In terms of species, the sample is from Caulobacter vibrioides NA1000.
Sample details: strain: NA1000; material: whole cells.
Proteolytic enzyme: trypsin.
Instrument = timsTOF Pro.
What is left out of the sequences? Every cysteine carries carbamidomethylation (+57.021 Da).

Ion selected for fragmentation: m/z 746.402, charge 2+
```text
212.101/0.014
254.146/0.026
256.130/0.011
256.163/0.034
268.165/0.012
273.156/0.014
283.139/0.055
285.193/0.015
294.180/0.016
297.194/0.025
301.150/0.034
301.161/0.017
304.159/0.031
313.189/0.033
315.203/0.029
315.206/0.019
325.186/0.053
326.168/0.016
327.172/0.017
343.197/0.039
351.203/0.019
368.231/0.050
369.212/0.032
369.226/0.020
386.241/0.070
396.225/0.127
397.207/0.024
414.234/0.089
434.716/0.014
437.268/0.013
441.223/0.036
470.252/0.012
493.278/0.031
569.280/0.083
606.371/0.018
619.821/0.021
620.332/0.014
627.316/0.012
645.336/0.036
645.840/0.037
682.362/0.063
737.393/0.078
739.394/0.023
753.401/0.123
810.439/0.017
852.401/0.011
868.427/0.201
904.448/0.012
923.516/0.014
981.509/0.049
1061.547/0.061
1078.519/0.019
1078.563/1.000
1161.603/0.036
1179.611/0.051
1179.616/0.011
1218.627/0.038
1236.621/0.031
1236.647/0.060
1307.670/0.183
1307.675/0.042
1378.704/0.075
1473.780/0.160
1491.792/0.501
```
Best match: IAAGTPIDAIQHER
Est. probability: 0.99
Competing matches: none
Mods: none
Elemental formula: C64H106N20O21
Calculated monoisotopic mass: 1490.7841 Da
Bond coverage: 12 of 13
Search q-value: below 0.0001
From protein: LexA repressor (lexA, Q9A724)
Protein positions: 118-131
Precursor neutral mass: 1490.789 Da
Order taken from the database: E13-R14
Fragment ions: internal GTP 256.130; b3+ 256.163; a4+ 285.193; internal AAGT 301.150; y2+ 304.159; b4+ 313.189; internal PID 326.168; internal GTPI 369.212; a5+ 386.241; b5-H2O+ 396.225; internal PIDA 397.207; b5+ 414.234; y7++ 434.716; y3+ 441.223; b6-H2O+ 493.278; y4+ 569.280; y12-H2O++ 645.336; y12-H2O++ isotope 645.840; y5+ 682.362; p-H2O++ 737.393; b8+ 739.394; y6+ 753.401; b9+ 810.439; y7+ 868.427; b10+ 923.516; y8+ 981.509; y9-NH3+ 1061.547; y9+ 1078.563; y10-H2O+ 1161.603; y10+ 1179.611; y11-H2O+ 1218.627; y11+ 1236.621; y12+ 1307.670; y13+ 1378.704; p+ 1491.792